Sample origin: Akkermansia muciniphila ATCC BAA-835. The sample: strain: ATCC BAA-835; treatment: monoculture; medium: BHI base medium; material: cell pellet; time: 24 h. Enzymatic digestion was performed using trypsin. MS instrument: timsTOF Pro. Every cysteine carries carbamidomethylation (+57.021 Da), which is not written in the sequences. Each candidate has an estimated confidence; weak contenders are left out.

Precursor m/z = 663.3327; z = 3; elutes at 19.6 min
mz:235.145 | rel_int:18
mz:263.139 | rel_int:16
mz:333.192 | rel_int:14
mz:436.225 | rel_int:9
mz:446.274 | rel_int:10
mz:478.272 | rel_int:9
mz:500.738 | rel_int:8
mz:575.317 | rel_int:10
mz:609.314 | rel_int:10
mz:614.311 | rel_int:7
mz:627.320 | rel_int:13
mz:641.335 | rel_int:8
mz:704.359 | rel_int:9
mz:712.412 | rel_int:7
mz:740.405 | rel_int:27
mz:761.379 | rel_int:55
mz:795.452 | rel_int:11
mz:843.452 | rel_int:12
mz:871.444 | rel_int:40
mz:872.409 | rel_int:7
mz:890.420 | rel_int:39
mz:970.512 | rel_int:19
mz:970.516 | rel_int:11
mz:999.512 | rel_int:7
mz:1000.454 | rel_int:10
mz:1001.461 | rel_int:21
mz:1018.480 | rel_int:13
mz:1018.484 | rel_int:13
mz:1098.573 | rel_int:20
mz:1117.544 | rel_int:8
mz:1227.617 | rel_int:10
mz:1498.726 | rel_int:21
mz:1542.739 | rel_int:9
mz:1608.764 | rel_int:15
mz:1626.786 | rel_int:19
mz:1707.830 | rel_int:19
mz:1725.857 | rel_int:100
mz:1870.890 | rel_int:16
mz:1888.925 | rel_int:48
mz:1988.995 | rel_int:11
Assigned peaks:
y2 +WK: 333.192
y3 +L: 446.274
y4 +E: 575.317
y5 +E: 704.359
y6 +G: 761.379
y7 +E: 890.420
y8 +Q: 1018.484
y9 +V: 1117.544
y12 +HLM: 1498.726
y13 +Q: 1626.786
y14 +V: 1725.857
y15 +Y: 1888.925
b2 +VY: 263.139
b5 +VQH: 627.320
b6 +L: 740.405
b7 +M: 871.444
b7²⁺: 436.225
b8 +V: 970.516
b9 +Q: 1098.573
b10 +E: 1227.617
b10²⁺: 614.311
b13 +GEE: 1542.739
y7-H2O: 872.409
y8-NH3: 1001.461
y8-H2O²⁺: 500.738
y13-H2O: 1608.764
y14-H2O: 1707.830
y15-H2O: 1870.890
b5-H2O: 609.314
a2: 235.145
a6: 712.412
a7: 843.452
internal VQHL: 478.272
Match: VYVQHLMVQEGEELWK [0.99]
Modifications: none | Molecular formula: C91H138N22O26S | Error: -5.6 ppm | Explained intensity: 89% | Backbone bonds with an ion: 14 of 15 | Protein match: assimilatory sulfite reductase (NADPH) (Amuc_0631, B2UPJ1) | Residues: 303-318 | Taxon: Akkermansia muciniphila | Order not fixed by the main ion series: W15-K16